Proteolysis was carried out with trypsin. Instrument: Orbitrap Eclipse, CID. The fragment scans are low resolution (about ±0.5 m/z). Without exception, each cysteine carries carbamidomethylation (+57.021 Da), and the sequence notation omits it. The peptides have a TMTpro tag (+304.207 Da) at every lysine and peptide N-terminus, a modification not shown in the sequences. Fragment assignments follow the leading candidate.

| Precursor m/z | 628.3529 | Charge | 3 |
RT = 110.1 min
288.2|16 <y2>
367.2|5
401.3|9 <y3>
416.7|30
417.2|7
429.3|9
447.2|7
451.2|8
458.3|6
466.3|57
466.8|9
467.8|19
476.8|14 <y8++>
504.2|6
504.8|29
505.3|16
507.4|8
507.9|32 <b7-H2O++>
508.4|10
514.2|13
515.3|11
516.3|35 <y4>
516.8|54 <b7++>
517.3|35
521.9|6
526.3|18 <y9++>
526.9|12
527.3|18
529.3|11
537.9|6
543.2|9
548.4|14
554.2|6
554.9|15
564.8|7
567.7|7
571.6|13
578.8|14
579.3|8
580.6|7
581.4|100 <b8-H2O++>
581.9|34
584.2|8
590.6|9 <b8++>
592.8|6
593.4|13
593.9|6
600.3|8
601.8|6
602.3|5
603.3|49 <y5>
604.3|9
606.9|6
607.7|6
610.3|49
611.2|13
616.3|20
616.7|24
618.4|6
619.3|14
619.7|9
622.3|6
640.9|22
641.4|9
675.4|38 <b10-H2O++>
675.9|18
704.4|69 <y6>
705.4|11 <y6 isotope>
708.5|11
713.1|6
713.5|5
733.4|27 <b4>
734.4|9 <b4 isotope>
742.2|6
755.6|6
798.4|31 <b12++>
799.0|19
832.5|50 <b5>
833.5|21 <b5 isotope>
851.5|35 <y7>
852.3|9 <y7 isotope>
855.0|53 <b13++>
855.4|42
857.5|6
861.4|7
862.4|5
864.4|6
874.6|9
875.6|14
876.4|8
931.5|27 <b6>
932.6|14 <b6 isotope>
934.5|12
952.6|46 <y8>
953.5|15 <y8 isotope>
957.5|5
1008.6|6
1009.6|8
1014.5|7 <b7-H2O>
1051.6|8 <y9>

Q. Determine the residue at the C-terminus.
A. Arginine (R)

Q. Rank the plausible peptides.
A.
1. ALDEVVTFTSDLIR: firm